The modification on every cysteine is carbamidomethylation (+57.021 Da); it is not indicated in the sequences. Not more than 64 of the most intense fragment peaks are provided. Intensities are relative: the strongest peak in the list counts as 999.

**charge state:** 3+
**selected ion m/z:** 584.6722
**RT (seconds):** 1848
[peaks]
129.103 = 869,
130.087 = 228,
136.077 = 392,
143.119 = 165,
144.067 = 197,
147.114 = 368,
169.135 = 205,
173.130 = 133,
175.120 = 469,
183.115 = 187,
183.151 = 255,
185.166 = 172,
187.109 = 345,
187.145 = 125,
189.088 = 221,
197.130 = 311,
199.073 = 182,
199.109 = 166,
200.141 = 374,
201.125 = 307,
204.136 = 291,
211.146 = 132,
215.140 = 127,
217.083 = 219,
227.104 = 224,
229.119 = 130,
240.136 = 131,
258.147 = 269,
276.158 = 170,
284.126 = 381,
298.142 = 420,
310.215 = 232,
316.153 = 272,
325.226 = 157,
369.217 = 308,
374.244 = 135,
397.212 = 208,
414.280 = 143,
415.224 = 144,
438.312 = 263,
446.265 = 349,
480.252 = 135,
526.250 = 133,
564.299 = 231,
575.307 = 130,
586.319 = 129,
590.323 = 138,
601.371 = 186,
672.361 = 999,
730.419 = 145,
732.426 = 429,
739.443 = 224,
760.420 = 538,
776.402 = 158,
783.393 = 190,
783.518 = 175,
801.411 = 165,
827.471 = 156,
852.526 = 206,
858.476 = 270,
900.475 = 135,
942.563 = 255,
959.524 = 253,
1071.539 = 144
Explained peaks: 147.114 = y1; 276.158 = y2; 446.265 = y4; 575.307 = y5; 672.361 = y6; 801.411 = y7; 900.475 = y8; 217.083 = b2; 316.153 = b3; 415.224 = b4; 739.443 = b7; 852.526 = b8; 129.103 = y1-H2O; 130.087 = y1-NH3; 258.147 = y2-H2O; 783.393 = y7-H2O; 199.073 = b2-H2O; 298.142 = b3-H2O; 397.212 = b4-H2O; 189.088 = a2; 284.126 = internal PEG; 310.215 = internal PVI; 325.226 = internal VKP; 438.312 = internal KPVI
Plausible peptides:
1. DTVVKPVIVEPEGIEK | firm
Elemental formula: C79H134N18O26 | Error: +13.2 ppm | Bond coverage: 11 of 15 | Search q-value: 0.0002 | Residues the ladder does not order: D1-T2, K5-V7, G13-I14

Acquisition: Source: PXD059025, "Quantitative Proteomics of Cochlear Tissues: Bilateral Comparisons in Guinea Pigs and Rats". Species in the dataset: Rattus norvegicus and Cavia porcellus. Enzymatic digestion was performed using trypsin. Setup: Q Exactive, HCD.